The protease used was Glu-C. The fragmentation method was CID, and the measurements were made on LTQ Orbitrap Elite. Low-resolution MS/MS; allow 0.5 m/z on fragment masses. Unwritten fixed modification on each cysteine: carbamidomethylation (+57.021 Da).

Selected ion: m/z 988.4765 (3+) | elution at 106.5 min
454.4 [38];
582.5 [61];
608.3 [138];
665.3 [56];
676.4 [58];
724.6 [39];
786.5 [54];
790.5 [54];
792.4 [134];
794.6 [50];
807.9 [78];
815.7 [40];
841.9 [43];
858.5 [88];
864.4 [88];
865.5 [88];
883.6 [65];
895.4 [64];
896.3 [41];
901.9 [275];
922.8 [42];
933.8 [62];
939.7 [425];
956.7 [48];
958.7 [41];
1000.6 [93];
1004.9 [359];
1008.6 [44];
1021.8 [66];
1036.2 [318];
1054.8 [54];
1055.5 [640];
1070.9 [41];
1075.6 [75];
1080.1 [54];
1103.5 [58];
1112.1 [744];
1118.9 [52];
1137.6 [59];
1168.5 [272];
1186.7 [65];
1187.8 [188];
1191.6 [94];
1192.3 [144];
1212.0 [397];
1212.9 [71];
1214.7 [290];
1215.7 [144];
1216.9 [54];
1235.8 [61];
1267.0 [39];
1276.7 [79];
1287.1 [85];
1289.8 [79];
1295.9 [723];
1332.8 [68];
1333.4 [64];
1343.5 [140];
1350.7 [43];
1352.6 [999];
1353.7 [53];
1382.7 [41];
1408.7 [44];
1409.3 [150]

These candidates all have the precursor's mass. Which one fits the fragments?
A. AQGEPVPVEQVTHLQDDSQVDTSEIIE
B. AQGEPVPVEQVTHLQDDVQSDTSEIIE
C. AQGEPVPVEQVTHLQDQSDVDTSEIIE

Option B, AQGEPVPVEQVTHLQDDVQSDTSEIIE.

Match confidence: 0.99
Peaks accounted for: b25++ at 1352.6, b24++ at 1295.9, b19++ at 1036.2, b22++ at 1187.8, b25-H2O++ or b25-NH3++ at 1343.5, y21++ at 1191.6, y23++ at 1289.8, y10-NH3+ at 1103.5, b26++ at 1408.7, y12+ at 1350.7, y25++ at 1382.7